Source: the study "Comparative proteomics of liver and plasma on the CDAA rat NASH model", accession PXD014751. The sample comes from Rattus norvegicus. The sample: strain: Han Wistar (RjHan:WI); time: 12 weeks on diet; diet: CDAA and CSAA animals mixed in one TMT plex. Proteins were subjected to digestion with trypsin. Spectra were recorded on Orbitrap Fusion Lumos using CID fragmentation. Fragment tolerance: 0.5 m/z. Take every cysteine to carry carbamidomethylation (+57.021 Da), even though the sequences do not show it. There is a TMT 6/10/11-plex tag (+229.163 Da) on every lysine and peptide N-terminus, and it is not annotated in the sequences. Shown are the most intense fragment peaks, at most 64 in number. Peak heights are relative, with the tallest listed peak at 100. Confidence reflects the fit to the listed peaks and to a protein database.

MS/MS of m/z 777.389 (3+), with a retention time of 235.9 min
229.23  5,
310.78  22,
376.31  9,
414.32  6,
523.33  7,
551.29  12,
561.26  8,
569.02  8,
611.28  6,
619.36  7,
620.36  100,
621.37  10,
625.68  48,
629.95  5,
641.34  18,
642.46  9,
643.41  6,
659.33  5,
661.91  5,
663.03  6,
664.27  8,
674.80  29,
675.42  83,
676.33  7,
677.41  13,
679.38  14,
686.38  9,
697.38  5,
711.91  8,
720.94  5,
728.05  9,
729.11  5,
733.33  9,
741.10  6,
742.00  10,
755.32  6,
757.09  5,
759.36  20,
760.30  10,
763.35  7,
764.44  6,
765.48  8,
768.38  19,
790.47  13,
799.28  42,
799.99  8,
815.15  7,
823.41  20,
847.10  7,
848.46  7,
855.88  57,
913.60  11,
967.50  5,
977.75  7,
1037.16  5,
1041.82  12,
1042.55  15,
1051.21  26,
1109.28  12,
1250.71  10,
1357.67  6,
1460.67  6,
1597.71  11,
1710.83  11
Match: ALFDFNGN[+0.9840]DEEDLPFK
ID confidence: tentative
Other candidates: ALFDFN[+0.9840]GNDEEDLPFK, tentative
Protein match: Adapter molecule crk (Crk, Q63768) | Protein positions: 139-154 | Neutral mass: 2329.145 Da
Matched peaks (best match): 310.78 [y3++], 376.31 [y1], 414.32 [b2], 523.33 [y2], 561.26 [b3], 611.28 [y8++], 620.36 [y3], 621.37 [y3 M+1], 677.41 [b10++], 697.38 [y10++], 733.33 [y4], 742.00 [b11++], 790.47 [b12-H2O++], 799.28 [b12++], 823.41 [b5], 847.10 [b13-H2O++], 848.46 [y5], 855.88 [b13++], 1109.28 [b8], 1597.71 [b12], 1710.83 [b13]